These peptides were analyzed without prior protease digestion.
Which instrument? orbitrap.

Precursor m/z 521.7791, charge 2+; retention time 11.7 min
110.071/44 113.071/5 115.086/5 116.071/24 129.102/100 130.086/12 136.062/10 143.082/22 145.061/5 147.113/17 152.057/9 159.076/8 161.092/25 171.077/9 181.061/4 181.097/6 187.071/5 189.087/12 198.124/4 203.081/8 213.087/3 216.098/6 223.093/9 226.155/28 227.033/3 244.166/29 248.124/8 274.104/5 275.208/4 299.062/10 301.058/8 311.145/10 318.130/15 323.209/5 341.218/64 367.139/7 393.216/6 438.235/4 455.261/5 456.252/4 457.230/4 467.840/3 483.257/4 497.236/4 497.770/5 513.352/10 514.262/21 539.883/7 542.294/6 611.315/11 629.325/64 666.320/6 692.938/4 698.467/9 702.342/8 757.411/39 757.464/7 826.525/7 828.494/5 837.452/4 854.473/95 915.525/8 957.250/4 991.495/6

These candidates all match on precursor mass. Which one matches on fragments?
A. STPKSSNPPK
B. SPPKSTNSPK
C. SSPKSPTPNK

A, i.e. STPKSSNPPK.

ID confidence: 99%
Ions assigned: 129.102 y1-H2O; 854.473 y8; 629.325 y6; 341.218 y3; 244.166 y2; 226.155 y2-H2O; 161.092 a2; 514.262 internal PKSSN; 147.113 y1; 189.087 b2; 130.086 y1-NH3; 611.315 y6-H2O; 171.077 b2-H2O; 702.342 b7; 542.294 y5; 323.209 y3-H2O; 455.261 y4; 438.235 y4-NH3; 837.452 y8-NH3; 483.257 b5-H2O